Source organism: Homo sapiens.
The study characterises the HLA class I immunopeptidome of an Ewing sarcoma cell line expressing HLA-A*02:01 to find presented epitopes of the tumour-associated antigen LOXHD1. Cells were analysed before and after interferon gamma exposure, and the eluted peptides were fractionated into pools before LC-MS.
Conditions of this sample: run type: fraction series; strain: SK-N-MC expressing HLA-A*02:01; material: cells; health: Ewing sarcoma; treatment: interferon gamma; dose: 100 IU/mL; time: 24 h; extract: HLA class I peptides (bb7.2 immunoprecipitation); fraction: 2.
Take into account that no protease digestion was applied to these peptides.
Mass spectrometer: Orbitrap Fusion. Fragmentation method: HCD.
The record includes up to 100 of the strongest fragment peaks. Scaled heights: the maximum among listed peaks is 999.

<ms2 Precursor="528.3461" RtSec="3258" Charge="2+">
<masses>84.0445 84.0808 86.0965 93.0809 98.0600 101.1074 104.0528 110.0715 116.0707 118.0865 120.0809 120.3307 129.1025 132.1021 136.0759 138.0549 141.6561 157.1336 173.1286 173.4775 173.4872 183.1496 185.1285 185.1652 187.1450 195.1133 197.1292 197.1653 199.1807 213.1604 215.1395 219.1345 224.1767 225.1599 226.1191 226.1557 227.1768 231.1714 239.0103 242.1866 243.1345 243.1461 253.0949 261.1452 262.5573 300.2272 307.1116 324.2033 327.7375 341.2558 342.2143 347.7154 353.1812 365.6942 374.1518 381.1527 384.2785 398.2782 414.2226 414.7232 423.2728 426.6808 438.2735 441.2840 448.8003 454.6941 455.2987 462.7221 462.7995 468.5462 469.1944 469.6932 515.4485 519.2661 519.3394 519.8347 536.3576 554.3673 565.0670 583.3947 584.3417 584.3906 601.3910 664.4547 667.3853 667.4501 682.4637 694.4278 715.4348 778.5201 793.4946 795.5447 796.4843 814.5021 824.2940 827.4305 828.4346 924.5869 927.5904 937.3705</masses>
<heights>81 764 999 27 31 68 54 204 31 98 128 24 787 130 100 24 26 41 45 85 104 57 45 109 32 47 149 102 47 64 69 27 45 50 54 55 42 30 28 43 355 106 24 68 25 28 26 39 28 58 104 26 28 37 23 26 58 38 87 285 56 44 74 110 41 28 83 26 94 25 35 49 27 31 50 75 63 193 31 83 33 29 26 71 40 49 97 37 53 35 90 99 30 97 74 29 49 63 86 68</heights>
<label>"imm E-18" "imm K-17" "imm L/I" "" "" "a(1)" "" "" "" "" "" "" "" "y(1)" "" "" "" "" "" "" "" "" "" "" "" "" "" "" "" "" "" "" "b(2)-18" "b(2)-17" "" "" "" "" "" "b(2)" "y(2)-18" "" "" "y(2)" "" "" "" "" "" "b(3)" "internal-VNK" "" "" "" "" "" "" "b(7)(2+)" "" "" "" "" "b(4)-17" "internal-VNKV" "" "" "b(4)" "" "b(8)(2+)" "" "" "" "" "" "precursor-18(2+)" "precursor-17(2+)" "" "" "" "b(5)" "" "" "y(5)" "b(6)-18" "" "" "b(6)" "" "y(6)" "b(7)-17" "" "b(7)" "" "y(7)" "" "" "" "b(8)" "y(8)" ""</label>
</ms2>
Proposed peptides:
- KLVNKVIEL - 99%
Calculated mass: 1054.6750 Da
Error: +2.5 ppm
Intensity explained: 45%
Backbone bonds with an ion: 8 of 8
Protein: Rab3 GTPase-activating protein non-catalytic subunit (RAB3GAP2, Q9H2M9)
Residues: 1359-1367
Species: Homo sapiens
Residues the ladder does not order: none